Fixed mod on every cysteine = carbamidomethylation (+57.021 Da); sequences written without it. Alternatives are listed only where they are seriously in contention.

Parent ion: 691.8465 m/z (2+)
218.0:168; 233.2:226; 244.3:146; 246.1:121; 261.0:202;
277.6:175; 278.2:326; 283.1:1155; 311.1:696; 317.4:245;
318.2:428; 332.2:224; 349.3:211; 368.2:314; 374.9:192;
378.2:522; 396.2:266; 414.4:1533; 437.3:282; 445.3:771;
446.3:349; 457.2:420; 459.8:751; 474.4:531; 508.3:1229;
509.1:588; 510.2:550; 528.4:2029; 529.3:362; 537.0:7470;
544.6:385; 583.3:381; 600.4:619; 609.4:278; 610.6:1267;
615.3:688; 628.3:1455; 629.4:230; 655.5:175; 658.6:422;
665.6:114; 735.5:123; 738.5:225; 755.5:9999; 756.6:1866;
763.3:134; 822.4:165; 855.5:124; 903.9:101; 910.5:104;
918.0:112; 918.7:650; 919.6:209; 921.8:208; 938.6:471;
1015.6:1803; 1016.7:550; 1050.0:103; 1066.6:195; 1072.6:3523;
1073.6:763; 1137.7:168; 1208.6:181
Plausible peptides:
#1 YFGPYPNVQAAR (confidence 99%)
PTMs: none; Calculated mass: 1381.6779 Da; Error: +0.4 ppm; Backbone bonds with an ion: 7 of 11; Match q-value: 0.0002; Observed mass: 1381.678 Da
Assigned peaks:
218.0:168 [?]; 233.2:226 [?]; 244.3:146 [?]; 246.1:121 [?]; 261.0:202 [?];
277.6:175 [?]; 278.2:326 [?]; 283.1:1155 [a2]; 311.1:696 [b2]; 317.4:245 [y3];
318.2:428 [?]; 332.2:224 [?]; 349.3:211 [?]; 368.2:314 [b3]; 374.9:192 [?];
378.2:522 [y7^2]; 396.2:266 [?]; 414.4:1533 [?]; 437.3:282 [a4]; 445.3:771 [y4];
446.3:349 [?]; 457.2:420 [?]; 459.8:751 [y8^2]; 474.4:531 [?]; 508.3:1229 [y9^2];
509.1:588 [?]; 510.2:550 [?]; 528.4:2029 [?]; 529.3:362 [?]; 537.0:7470 [y10^2];
544.6:385 [?]; 583.3:381 [?]; 600.4:619 [a5]; 609.4:278 [?]; 610.6:1267 [y11^2];
615.3:688 [?]; 628.3:1455 [b5]; 629.4:230 [b5 isotope]; 655.5:175 [?]; 658.6:422 [?];
665.6:114 [?]; 735.5:123 [?]; 738.5:225 [y7-NH3]; 755.5:9999 [y7]; 756.6:1866 [y7 isotope];
763.3:134 [?]; 822.4:165 [?]; 855.5:124 [?]; 903.9:101 [?]; 910.5:104 [?];
918.0:112 [?]; 918.7:650 [y8]; 919.6:209 [y8 isotope]; 921.8:208 [?]; 938.6:471 [b8];
1015.6:1803 [y9]; 1016.7:550 [y9 isotope]; 1050.0:103 [?]; 1066.6:195 [b9]; 1072.6:3523 [y10];
1073.6:763 [y10 isotope]; 1137.7:168 [?]; 1208.6:181 [?]

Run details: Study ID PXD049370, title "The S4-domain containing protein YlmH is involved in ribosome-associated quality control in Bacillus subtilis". Species sampled: Bacillus subtilis subsp. subtilis str. 168. Sample details: strain: 168; material: cells; medium: LB; extract: anti-FLAG affinity pull-down, in-gel tryptic digest. Peptides were generated by digestion with trypsin. Spectra were acquired on Q Exactive Plus. Expect fragment mass errors of up to 0.5 m/z.